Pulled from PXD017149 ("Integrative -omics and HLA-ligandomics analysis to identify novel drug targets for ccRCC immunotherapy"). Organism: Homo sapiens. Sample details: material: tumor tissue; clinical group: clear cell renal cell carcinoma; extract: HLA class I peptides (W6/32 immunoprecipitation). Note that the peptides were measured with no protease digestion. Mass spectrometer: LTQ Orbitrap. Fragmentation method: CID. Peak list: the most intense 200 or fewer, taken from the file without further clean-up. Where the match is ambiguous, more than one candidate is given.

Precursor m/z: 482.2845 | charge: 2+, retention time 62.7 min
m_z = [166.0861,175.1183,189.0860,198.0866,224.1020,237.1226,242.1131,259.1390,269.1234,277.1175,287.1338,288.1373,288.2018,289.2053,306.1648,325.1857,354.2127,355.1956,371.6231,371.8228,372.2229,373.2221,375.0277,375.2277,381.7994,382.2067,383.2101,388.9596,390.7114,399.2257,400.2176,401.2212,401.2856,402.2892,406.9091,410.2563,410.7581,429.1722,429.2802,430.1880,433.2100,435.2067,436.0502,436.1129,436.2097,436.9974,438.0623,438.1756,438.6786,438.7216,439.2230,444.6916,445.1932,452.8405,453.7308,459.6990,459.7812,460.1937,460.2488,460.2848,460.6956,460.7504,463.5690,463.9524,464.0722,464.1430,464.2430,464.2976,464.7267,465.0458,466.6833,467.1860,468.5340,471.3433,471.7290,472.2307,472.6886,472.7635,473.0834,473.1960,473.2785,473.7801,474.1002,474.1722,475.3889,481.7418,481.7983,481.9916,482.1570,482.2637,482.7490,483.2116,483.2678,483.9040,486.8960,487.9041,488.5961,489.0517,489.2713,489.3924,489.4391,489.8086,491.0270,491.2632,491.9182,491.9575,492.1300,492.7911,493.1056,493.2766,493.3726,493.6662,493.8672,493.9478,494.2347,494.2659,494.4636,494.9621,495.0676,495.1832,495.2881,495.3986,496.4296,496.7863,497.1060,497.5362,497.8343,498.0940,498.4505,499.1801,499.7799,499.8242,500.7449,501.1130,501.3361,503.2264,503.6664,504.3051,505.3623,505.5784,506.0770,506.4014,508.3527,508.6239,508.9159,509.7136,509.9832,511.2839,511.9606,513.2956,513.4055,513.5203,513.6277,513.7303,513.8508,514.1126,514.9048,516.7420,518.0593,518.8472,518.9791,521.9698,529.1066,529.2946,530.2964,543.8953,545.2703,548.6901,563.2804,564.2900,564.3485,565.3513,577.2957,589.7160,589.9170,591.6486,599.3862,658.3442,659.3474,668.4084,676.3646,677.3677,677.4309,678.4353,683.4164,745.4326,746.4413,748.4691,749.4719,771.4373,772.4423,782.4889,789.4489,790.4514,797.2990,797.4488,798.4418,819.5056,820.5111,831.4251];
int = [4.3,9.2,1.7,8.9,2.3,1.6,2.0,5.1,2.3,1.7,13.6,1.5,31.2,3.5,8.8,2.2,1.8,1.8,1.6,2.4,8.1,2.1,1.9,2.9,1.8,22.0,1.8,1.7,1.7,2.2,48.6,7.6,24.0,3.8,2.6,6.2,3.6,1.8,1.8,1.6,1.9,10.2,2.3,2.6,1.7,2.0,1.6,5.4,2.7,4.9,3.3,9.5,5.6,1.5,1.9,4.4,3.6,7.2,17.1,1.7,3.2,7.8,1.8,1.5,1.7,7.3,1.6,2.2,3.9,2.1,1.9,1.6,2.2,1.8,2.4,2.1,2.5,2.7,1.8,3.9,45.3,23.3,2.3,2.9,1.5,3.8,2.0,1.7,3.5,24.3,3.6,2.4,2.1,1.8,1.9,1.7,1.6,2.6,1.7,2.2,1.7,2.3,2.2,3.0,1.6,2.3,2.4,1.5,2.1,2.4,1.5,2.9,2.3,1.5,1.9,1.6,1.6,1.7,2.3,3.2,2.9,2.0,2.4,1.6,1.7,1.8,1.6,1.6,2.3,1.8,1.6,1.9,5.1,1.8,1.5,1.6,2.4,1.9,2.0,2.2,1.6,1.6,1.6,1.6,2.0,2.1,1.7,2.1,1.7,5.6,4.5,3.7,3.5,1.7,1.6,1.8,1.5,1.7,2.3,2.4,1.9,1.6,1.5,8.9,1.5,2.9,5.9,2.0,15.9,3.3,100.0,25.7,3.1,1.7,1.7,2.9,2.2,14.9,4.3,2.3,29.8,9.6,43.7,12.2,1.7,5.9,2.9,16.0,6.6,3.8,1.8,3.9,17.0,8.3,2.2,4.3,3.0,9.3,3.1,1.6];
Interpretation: GSAALYLLR (99%)
Formula: C44H74N12O12; Theoretical neutral mass: 962.5549 Da; Precursor mass error: -0.5 ppm; Intensity explained: 55%; Bond coverage: 7 of 8; Taxon: Homo sapiens; Order not fixed by the main ion series: G1-S2
Labelled peaks: 175.1183 y1, 198.0866 b3-H2O, 259.1390 a4, 269.1234 b4-H2O, 287.1338 b4, 288.1373 b4 M+1, 288.2018 y2, 289.2053 y2 M+1, 372.2229 a5, 382.2067 b5-H2O, 383.2101 b5-H2O M+1, 400.2176 b5, 401.2212 b5 M+1, 401.2856 y3, 402.2892 y3 M+1, 410.2563 y7++, 410.7581 y7++ M+1, 473.2785 prec-H2O++, 473.7801 prec-H2O++ M+1, 545.2703 b6-H2O, 563.2804 b6, 564.3485 y4, 565.3513 y4 M+1, 676.3646 b7, 677.3677 b7 M+1, 677.4309 y5, 678.4353 y5 M+1, 748.4691 y6, 749.4719 y6 M+1, 771.4373 b8-H2O, 772.4423 b8-H2O M+1, 789.4489 b8, 790.4514 b8 M+1, 819.5056 y7, 820.5111 y7 M+1